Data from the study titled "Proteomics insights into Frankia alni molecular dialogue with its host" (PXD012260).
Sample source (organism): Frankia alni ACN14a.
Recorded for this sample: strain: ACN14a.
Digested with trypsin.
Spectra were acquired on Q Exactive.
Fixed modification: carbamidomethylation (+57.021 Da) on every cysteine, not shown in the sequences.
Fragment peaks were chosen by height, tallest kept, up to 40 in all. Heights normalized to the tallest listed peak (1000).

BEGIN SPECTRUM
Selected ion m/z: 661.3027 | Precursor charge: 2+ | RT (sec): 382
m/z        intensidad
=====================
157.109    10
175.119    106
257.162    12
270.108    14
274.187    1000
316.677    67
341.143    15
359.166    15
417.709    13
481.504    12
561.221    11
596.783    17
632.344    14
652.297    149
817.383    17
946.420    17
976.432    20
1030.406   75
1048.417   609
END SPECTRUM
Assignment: ESAAESDRSDVR
Probability: 90%
Molecular formula: C50H84N18O24
Mass error: +0.2 ppm
Matched intensity: 95%
Protein: Elongation factor G (FRAAL2131, Q0RNV6)
Protein's organism: Frankia alni
Observed mass: 1320.591 Da
Residues the ladder does not order: S2-E5, S6-D7, R8-D10
Peaks accounted for:
| m/z | ion |
|---|---|
| 157.109 | y1-H2O |
| 175.119 | y1 |
| 257.162 | y2-NH3 |
| 270.108 | b3-H2O |
| 274.187 | y2 |
| 341.143 | b4-H2O |
| 359.166 | int. SDR |
| 417.709 | y7^2+ |
| 596.783 | y11^2+ |
| 632.344 | y5 |
| 652.297 | precursor-H2O^2+ |
| 817.383 | y7-NH3 |
| 946.420 | y8-NH3 |
| 1030.406 | b10-H2O |
| 1048.417 | b10 |